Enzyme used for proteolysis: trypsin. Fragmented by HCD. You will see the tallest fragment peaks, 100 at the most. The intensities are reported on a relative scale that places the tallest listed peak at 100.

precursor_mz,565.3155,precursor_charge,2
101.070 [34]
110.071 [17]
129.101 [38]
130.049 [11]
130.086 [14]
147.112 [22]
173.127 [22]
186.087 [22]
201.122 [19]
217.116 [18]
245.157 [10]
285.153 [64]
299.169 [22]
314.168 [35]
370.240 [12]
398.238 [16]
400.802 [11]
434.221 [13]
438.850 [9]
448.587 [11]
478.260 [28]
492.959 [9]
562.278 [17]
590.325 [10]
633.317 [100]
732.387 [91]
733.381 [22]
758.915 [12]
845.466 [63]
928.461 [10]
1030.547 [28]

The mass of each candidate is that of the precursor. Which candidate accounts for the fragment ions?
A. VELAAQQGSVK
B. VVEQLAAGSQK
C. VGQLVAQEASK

C
b and y ions that find a matching peak: 2 for A, 2 for B and 9 for C.

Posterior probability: 0.99
Interpreted peaks: y6 633.317, y7 732.387, b3 285.153, y8 845.466, a2 129.101, imm Q 101.070, y9-18^2+ 478.260, y10 1030.547, internal-GQ 186.087, y1 147.112, internal-GQL 299.169, y2-17 217.116, y5 562.278, b4 398.238, y1-17 130.086, y4 434.221, a4 370.240